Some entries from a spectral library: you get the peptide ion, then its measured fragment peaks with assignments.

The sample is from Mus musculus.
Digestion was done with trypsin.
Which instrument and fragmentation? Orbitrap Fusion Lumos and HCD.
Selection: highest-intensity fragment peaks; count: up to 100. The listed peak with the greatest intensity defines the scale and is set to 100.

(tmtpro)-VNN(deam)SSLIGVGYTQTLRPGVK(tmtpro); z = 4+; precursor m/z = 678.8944
110.071 [16] 120.081 [3] 136.076 [10](Y immonium) 157.097 [3](int. GV) 169.097 [3]
171.113 [3](int. IG) 173.128 [3] 175.119 [3] 178.260 [9] 183.149 [7]
193.097 [3] 195.076 [4] 199.180 [3] 214.119 [3](int. GVG) 230.170 [10]
268.165 [3] 304.130 [3] 305.215 [6](intact tag) 317.181 [3] 323.226 [3]
352.200 [3] 360.696 [3] 368.683 [3] 369.225 [15] 377.198 [4]
377.687 [3] 386.201 [11] 395.207 [9] 396.917 [7] 404.283 [18](b(1))
406.248 [14] 428.746 [3] 430.786 [7](y(5)²⁺) 451.320 [13](y(1)) 451.749 [12]
468.294 [4](int. TLRP) 483.299 [3] 483.797 [27] 487.328 [7](y(6)²⁺) 509.316 [3]
518.326 [14](b(2)) 537.853 [10](y(7)²⁺) 539.839 [5] 540.339 [44] 545.810 [3]
568.310 [3] 594.872 [10] 601.882 [13](y(8)²⁺) 608.869 [23] 615.363 [10]
633.353 [25](b(3)) 643.399 [3](y(9)-H2O²⁺) 644.404 [3] 652.405 [29](y(9)²⁺) 658.404 [10]
674.894 [3] 697.333 [3] 702.376 [7](b(4)-H2O) 704.464 [23](y(4)) 714.431 [4]
720.386 [17](b(4)) 733.937 [25](y(10)²⁺) 753.447 [4](y(11)-H2O²⁺) 753.941 [5](y(11)-NH3²⁺) 762.448 [100](y(11)²⁺)
771.396 [3] 779.423 [4](a(5)) 789.407 [54](b(5)-H2O) 806.410 [3] 807.417 [64](b(5))
810.416 [5] 811.982 [22](y(12)²⁺) 820.431 [5] 828.473 [7] 831.491 [5](y(13)-H2O²⁺)
840.493 [85](y(13)²⁺) 843.540 [3](y(5)-NH3) 892.507 [15](a(6)) 893.972 [3] 897.034 [17](y(14)²⁺)
902.489 [14](b(6)-H2O) 919.498 [3] 920.502 [69](b(6)) 927.543 [3] 976.522 [5]
1033.586 [9](b(7)) 1090.609 [19](b(8)) 1138.636 [8] 1196.696 [3] 1202.724 [4]
1363.745 [4] 1364.749 [5] 1366.764 [5] 1367.769 [9] 1369.771 [9]
1519.840 [4] 1520.851 [5] 1522.859 [6] 1523.860 [12] 1525.863 [12]
Probability correct: 98%